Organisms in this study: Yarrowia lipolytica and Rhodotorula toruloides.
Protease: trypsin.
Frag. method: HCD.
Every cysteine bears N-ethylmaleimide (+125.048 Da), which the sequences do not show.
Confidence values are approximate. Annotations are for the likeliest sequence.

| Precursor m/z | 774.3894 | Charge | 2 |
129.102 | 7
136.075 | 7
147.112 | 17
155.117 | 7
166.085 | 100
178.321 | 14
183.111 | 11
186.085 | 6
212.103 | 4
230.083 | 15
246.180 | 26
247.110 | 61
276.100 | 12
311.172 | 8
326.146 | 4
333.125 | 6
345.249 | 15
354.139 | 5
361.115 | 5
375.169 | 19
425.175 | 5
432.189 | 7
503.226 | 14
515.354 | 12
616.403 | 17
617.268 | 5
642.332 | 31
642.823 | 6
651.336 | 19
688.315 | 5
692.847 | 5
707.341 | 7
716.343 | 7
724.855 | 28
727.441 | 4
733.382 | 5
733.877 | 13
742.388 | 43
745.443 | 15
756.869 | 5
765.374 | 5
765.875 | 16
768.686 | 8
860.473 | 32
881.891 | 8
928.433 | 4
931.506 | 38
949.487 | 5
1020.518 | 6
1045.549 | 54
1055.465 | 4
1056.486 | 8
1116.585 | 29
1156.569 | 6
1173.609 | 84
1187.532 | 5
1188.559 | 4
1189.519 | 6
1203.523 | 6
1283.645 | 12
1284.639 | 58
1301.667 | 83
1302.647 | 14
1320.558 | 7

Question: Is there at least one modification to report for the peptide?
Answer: Yes. Modification entry: oxidation on M2.

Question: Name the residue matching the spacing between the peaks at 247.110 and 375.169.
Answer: Taking the difference yields 128.059, in agreement with glutamine (Q), residue mass 128.059.

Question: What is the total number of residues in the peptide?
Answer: It has 15 residues.

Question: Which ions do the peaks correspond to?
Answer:
  147.112 y1 +K
  246.180 y2 +V
  345.249 y3 +V
  515.354 y5 +GL
  616.403 y6 +T
  745.443 y7 +E
  860.473 y8 +D
  931.506 y9 +A
  1045.549 y10 +N
  1116.585 y11 +A
  1173.609 y12 +G
  1301.667 y13 +Q
  651.336 y13++
  724.855 y14++ +M(ox)
  247.110 b2 +VM(ox)
  375.169 b3 +Q
  432.189 b4 +G
  503.226 b5 +A
  617.268 b6 +N
  1203.523 b12
  129.102 y1-H2O
  1283.645 y13-H2O
  1284.639 y13-NH3
  642.332 y13-H2O++
  642.823 y13-NH3++
  716.343 y14-NH3++
  183.111 b2-CH4SO
  311.172 b3-CH4SO
  742.388 prec-CH4SO++
  765.875 prec-NH3++
  186.085 internal QG
  276.100 internal M(ox)Q

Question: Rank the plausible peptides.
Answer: VM(ox)QGANADETGLVVK, probability 99%

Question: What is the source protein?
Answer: Transcription elongation factor SPT5 (Rt10032_c06g2710, A0A511KEA9, Rhodotorula toruloides), residues 562 to 576 (not unique: other genes encoding it, 2).

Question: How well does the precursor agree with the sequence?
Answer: The calculated m/z is 774.3903, so the error is -1.2 ppm.